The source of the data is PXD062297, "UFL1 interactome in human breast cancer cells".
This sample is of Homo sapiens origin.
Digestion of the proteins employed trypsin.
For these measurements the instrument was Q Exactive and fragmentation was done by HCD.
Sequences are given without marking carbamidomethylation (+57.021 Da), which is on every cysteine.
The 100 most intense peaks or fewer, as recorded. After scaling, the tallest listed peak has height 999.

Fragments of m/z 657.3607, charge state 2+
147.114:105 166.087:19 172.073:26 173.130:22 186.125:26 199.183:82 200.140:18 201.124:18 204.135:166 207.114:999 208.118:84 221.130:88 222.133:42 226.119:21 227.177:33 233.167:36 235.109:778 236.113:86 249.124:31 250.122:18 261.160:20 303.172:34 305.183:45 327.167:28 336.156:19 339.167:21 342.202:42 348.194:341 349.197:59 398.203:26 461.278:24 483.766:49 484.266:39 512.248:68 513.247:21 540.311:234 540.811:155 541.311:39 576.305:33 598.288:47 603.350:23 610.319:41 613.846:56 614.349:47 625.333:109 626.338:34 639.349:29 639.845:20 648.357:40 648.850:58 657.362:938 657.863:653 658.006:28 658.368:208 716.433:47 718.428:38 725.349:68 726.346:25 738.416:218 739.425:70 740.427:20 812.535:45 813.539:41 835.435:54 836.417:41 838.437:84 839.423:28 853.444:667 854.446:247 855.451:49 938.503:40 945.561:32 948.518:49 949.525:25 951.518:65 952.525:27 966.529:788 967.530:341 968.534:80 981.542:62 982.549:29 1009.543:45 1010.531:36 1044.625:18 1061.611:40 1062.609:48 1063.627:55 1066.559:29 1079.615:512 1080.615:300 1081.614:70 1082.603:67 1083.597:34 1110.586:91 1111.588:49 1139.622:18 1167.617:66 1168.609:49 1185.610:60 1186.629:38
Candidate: SFLLDLLNATGK with a sodium ion in place of a proton (+21.982 Da); the site is not settled
Match confidence: strong, 90%
Protein: ATP-dependent RNA helicase DDX3X (DDX3X, O00571); Measured neutral mass: 1312.707 Da
Labelled peaks:
147.11 y1+
186.13 y2-H2O+
199.18 int(LL-CO)
204.14 y2+
207.11 a2+
208.12 a2+ isotope
227.18 int(LL)
233.17 int(FL-CO)
235.11 b2+
236.11 b2+ isotope
261.16 int(FL)
305.18 y3+
348.19 b3+
349.20 b3+ isotope
461.28 b4+
483.77 y9++
484.27 y9++ isotope
540.31 y10++
540.81 y10++ isotope
541.31 y10++ 2nd isotope
598.29 b5+
603.35 y6+
613.85 y11++
614.35 y11++ isotope
648.36 parent-H2O++
648.85 parent-NH3++
657.36 parent++
657.86 parent++ isotope
658.37 parent++ 2nd isotope
716.43 y7+
835.44 y8-H2O+
836.42 y8-NH3+
853.44 y8+
854.45 y8+ isotope
855.45 y8+ 2nd isotope
938.50 b8+
948.52 y9-H2O+
949.53 y9-H2O+ isotope
966.53 y9+
967.53 y9+ isotope
968.53 y9+ 2nd isotope
981.54 a9+
982.55 a9+ isotope
1009.54 b9+
1061.61 y10-H2O+
1062.61 y10-H2O+ isotope
1079.62 y10+
1080.62 y10+ isotope
1081.61 y10+ 2nd isotope
1110.59 b10+
1111.59 b10+ isotope
1139.62 a11+
1167.62 b11+